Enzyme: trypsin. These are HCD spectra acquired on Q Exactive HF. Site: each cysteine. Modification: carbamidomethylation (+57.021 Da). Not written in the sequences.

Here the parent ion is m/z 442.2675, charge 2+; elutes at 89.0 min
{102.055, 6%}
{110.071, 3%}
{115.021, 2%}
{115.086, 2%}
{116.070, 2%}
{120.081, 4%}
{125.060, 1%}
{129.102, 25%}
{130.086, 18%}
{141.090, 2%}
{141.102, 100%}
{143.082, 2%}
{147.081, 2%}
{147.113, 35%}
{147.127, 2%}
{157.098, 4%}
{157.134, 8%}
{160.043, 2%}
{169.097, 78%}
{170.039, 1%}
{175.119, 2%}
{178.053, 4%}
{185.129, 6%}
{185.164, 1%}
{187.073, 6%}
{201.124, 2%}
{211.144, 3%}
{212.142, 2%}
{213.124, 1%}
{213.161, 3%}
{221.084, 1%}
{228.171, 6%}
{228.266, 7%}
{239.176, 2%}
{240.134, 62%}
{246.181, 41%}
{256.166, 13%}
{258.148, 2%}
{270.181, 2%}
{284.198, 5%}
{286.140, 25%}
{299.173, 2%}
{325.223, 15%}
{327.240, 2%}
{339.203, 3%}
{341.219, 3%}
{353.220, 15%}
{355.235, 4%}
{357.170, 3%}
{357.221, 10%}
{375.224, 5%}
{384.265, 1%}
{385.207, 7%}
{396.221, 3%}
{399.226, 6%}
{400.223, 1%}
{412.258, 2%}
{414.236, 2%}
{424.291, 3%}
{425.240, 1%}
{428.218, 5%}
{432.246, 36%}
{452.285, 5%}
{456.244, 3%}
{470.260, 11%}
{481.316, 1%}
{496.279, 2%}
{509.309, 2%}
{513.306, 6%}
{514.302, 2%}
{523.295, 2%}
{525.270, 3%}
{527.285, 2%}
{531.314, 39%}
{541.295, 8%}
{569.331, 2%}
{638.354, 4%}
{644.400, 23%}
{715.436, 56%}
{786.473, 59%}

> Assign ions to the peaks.
147.113	y1 +K
246.181	y2 +V
375.224	y3 +E
432.246	y4 +G
531.314	y5 +V
644.400	y6 +I
715.436	y7 +A
786.473	y8 +A
169.097	b2 +PA
240.134	b3 +A
353.220	b4 +I
452.285	b5 +V
509.309	b6 +G
638.354	b7 +E
129.102	y1-H2O
130.086	y1-NH3
228.171	y2-H2O
414.236	y4-H2O
513.306	y5-H2O
141.102	a2
212.142	a3
325.223	a4
424.291	a5
481.316	a6
115.086	int. AA-CO
143.082	int. AA
157.098	int. VG
157.134	int. AI-CO
185.129	int. AI
185.164	int. IV-CO
187.073	int. GE
213.161	int. IV
256.166	int. AAI
270.181	int. IVG
284.198	int. AIV
286.140	int. VGE
341.219	int. AIVG
355.235	int. AAIV
385.207	int. VGEV
399.226	int. IVGE
102.055	imm E

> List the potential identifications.
PAAIVGEVK
Match confidence: 99%
Lower-ranked matches: none

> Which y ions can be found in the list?
y1, y2, y3, y4, y5, y6, y7 and y8.

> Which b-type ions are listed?
b2, b3, b4, b5, b6 and b7.

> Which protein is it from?
Apolipophorins (LOC112453878, A0A6J1PMU0, Temnothorax curvispinosus), residues 2043 to 2051; it is shared, with other genes numbering 1.